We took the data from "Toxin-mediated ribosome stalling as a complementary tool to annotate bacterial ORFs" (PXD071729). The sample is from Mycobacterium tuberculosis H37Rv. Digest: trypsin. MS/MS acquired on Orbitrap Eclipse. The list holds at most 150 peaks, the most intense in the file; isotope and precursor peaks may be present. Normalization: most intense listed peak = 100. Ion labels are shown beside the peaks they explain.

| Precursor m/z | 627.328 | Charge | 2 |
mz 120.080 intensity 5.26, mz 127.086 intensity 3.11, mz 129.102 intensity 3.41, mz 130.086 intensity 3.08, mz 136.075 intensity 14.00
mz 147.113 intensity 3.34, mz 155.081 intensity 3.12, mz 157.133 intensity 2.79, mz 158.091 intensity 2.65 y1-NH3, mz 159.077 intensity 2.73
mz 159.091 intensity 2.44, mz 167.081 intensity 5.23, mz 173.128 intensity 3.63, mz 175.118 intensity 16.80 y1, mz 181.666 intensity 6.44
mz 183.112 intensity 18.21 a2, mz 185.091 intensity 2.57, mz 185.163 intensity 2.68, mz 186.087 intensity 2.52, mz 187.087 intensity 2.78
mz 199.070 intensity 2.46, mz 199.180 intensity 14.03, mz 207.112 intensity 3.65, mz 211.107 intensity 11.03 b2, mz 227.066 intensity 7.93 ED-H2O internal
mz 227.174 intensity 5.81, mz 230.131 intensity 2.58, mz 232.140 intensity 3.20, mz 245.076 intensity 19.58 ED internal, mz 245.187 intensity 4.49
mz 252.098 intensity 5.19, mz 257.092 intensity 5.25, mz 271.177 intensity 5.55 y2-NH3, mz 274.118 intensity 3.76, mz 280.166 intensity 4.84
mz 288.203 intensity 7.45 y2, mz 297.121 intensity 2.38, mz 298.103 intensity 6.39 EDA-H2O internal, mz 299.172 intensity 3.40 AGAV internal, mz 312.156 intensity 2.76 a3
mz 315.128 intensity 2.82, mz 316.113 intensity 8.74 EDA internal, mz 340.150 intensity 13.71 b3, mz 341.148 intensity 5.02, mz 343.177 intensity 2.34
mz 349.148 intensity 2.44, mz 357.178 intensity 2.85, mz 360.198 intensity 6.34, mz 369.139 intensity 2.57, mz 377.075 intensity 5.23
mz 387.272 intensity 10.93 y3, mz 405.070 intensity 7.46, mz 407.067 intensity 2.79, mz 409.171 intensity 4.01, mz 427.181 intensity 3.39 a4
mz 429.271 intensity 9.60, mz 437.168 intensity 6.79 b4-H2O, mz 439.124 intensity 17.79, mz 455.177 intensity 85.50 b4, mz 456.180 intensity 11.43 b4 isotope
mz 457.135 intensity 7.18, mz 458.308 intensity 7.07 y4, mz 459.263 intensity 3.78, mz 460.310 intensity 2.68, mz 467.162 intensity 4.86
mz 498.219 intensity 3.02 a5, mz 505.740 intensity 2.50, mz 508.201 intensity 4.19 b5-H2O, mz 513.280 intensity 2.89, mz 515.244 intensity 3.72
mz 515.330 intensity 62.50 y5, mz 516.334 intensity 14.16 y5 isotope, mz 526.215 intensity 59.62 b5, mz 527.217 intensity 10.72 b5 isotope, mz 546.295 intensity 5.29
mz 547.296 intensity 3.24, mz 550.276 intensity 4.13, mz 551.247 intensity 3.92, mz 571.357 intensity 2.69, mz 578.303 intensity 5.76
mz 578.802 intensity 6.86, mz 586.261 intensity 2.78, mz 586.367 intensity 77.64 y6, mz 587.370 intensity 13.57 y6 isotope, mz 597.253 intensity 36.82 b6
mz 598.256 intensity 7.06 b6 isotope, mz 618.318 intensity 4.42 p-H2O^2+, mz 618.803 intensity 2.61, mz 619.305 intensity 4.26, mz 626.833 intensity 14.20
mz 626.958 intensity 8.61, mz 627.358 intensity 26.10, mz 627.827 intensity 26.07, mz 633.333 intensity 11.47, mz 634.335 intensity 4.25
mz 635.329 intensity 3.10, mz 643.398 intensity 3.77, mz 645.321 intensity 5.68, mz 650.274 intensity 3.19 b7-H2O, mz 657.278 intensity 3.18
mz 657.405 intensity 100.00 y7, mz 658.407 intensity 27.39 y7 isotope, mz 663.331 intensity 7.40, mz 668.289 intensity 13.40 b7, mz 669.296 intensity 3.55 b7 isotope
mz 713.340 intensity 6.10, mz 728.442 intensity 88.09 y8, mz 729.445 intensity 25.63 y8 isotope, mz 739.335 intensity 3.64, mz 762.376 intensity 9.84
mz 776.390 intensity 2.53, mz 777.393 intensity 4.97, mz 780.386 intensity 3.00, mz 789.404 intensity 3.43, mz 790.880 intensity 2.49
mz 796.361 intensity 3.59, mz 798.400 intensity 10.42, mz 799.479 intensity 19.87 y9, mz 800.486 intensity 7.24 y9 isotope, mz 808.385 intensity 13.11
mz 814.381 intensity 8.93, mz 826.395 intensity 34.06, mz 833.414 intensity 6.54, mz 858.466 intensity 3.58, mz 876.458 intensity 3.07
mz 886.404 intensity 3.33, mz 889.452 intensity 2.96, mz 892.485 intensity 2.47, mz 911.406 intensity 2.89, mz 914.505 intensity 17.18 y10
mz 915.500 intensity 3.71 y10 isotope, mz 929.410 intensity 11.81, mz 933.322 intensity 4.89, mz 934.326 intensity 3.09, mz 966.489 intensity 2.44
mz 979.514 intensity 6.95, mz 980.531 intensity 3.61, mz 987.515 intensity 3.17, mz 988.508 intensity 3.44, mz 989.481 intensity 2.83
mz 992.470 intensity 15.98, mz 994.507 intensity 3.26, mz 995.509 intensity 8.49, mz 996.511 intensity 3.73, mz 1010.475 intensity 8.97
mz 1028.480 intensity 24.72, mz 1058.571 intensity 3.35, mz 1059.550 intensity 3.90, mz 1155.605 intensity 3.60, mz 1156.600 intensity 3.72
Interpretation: (pyro)-QVEDAAAAGAVIR
Posterior probability: 0.99
Lower-ranked matches: n/a
Modifications: cyclisation to pyroglutamate on the N-terminus
Formula: C53H88N16O19
Theoretical neutral mass: 1252.6412 Da
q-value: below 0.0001
Protein match: Succinate-semialdehyde dehydrogenase [NADP(+)] 1 (gabD1, P9WNX9)
Position in protein: 319-331
Observed mass: 1252.641 Da